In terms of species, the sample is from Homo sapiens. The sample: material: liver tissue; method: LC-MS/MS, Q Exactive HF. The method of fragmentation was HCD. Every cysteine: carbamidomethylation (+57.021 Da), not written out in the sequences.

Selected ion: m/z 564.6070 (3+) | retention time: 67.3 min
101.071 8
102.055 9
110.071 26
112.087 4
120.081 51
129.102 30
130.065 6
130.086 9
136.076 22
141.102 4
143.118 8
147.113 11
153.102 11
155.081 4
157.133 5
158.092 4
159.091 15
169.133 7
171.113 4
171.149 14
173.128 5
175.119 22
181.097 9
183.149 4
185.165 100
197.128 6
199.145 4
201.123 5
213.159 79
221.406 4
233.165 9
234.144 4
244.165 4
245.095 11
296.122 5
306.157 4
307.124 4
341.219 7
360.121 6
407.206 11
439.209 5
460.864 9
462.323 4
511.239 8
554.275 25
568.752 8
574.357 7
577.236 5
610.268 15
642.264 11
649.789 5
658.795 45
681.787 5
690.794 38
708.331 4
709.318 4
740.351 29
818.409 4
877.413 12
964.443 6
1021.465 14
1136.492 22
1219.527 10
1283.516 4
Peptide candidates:
1) LVVPM[+15.9949]DGSHWFTMR: very strong
Modifications: oxidation on M5
Share of listed intensity explained: 74%
Protein: UDP-glucuronosyltransferase 1A9 (UGT1A9, O60656)
Location: 29-42
Organism: Homo sapiens
Order not shown by the fragments: L1-V2
Fragment matches:
101.071 8 none
102.055 9 none
110.071 26 H immonium
112.087 4 R-NH3 immonium
120.081 51 F immonium
129.102 30 none
130.065 6 none
130.086 9 none
136.076 22 none
141.102 4 none
143.118 8 none
147.113 11 none
153.102 11 none
155.081 4 none
157.133 5 none
158.092 4 y1-NH3
159.091 15 W immonium
169.133 7 internal-VP-CO
171.113 4 none
171.149 14 internal-VV-CO
173.128 5 none
175.119 22 y1
181.097 9 none
183.149 4 none
185.165 100 a2
197.128 6 internal-VP
199.145 4 internal-VV
201.123 5 none
213.159 79 b2
221.406 4 none
233.165 9 none
234.144 4 none
244.165 4 none
245.095 11 internal-PM[+15.9949]
296.122 5 none
306.157 4 y2
307.124 4 none
341.219 7 none
360.121 6 internal-PM[+15.9949]D
407.206 11 y3
439.209 5 y6^2
460.864 9 y11^3
462.323 4 none
511.239 8 y8^2
554.275 25 y4
568.752 8 y9^2
574.357 7 none
577.236 5 none
610.268 15 y10-CH4SO^2
642.264 11 y10^2
649.789 5 none
658.795 45 y11-CH4SO^2
681.787 5 y11-H2O^2
690.794 38 y11^2
708.331 4 none
709.318 4 none
740.351 29 y5
818.409 4 none
877.413 12 y6
964.443 6 y7
1021.465 14 y8
1136.492 22 y9
1219.527 10 y10-CH4SO
1283.516 4 y10